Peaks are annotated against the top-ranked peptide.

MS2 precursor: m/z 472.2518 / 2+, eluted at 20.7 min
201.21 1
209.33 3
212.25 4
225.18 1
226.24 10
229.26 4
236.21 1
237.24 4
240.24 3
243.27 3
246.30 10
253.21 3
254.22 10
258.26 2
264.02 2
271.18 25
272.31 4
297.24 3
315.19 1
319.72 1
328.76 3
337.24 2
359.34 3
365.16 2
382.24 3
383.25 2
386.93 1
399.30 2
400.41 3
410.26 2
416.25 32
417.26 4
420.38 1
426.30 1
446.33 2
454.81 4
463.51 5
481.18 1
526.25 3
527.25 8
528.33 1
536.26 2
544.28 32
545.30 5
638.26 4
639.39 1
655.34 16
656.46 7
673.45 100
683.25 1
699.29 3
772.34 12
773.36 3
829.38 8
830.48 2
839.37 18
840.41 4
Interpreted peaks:
y2 +AR 246.30
y3 +L 359.34
y4 +G 416.25
y5 +Q 544.28
y6 +E 673.45
y6++ 337.24
y7 +V 772.34
y8 +G 829.38
b3 +NGV 271.18
y5-NH3 527.25
y6-H2O 655.34
b3-H2O 253.21
b3-NH3 254.22
b4-H2O 382.24
a3 243.27
y4 13C 417.26
y5 13C 545.30
y7 13C 773.36
y8 13C 830.48
Ranked matches:
  NGVEQGLAR: near certain, 99%
Monoisotopic mass: 942.4883 Da; Share of listed intensity explained: 70%; Backbone bonds with an ion: 7 of 8; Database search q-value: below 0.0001; Observed mass: 942.489 Da

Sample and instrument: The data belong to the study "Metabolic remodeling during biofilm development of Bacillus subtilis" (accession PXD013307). This one is from Bacillus subtilis subsp. subtilis NCIB 3610 = ATCC 6051 = DSM 10. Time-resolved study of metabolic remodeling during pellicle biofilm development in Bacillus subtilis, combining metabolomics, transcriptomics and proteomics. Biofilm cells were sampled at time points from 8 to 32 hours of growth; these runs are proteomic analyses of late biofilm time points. Sample conditions: strain: NCIB 3610; material: pellicle biofilm cells; time: 28 h. The digesting enzyme was trypsin. Fragmentation | HCD. MS2 resolution: low (0.5 m/z tolerance).